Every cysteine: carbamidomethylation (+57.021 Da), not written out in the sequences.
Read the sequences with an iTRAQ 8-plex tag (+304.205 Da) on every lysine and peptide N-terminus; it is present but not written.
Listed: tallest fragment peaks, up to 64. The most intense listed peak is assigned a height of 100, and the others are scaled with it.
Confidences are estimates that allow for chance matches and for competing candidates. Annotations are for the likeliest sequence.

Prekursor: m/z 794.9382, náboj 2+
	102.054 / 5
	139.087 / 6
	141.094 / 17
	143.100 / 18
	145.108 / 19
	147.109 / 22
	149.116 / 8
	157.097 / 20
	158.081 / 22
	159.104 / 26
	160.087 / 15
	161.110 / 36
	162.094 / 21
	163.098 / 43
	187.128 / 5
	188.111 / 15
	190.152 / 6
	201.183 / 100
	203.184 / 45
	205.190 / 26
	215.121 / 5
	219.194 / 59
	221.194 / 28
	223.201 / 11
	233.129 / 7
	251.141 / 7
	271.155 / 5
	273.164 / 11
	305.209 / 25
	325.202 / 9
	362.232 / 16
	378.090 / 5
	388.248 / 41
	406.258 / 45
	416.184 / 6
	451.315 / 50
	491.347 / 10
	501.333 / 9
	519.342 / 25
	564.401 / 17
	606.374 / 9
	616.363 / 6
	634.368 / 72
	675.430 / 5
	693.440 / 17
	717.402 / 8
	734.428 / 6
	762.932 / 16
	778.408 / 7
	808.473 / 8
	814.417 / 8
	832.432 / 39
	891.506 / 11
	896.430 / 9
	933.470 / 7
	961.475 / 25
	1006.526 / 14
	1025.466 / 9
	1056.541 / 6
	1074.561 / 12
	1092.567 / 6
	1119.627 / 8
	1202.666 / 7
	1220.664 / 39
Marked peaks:
Imm-E	102.054
cleaved tag	305.209
b1	406.258
y1	451.315
a2	491.347
b2-18	501.333
b2	519.342
y2	564.401
a3	606.374
b3-18	616.363
b3	634.368
y3-18	675.430
y3	693.440
b4-64	717.402
parent-64^2	762.932
y4	808.473
b5-64	832.432
y5-64	891.506
b5	896.430
b6-64	961.475
y6-64	1006.526
b6	1025.466
b7-64	1074.561
Potential peptides: {"TLDM[Oxidation]DELK": "99%"}
Chemical formula: C54[13C]14H117N15[15N]2O23S; Calculated monoisotopic mass: 1587.8639 Da; Precursor error: -1.3 ppm; Bond coverage: 7 of 7; From protein: Gfo/Idh/MocA-like oxidoreductase N-terminal domain-containing protein (PHATRDRAFT_49287, B7GA38); Residues: 600-607; Precursor neutral mass: 1587.862 Da; Order not shown by the fragments: none

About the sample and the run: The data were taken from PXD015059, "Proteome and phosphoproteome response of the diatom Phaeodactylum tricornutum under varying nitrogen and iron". Sample species: Phaeodactylum tricornutum. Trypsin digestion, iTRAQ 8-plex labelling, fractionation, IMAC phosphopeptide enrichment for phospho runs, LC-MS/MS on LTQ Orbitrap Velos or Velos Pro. Sample details: material: cells. Cleavage enzyme: trypsin. Instrument of acquisition: LTQ Orbitrap Velos.